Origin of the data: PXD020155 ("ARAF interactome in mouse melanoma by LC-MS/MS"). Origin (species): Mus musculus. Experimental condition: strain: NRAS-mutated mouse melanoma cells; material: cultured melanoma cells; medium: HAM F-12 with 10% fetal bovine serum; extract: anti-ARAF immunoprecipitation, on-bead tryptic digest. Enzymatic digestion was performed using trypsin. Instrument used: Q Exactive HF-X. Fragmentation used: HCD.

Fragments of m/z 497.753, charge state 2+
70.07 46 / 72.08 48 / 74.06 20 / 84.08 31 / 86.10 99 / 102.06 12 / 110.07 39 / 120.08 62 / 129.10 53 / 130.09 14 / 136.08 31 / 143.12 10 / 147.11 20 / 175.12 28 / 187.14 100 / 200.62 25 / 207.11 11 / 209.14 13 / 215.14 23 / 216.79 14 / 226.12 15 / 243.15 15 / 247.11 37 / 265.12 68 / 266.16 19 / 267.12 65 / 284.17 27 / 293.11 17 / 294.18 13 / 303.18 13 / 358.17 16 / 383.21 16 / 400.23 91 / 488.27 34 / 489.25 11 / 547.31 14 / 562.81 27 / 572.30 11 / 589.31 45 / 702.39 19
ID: EYLTGFHK, 99%
PTMs: none
Share of listed intensity explained: 48%
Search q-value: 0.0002
Protein: Nucleolar protein 12 (Nol12, Q8BG17)
Position in protein: 30-37
Organism: Mus musculus
Observed mass: 993.491 Da
Residues the ladder does not order: E1-Y2, G5-F6
Fragment assignments: imm. T (74.06) | imm. K-NH3 (84.08) | imm. L/I (86.10) | a1 (102.06) | imm. H (110.07) | imm. F (120.08) | y1-H2O (129.10) | y1-NH3 (130.09) | imm. Y (136.08) | y1 (147.11) | a2 (265.12) | y2-H2O (266.16) | y2 (284.17) | b2 (293.11) | y4 (488.27) | y5 (589.31) | y6 (702.39)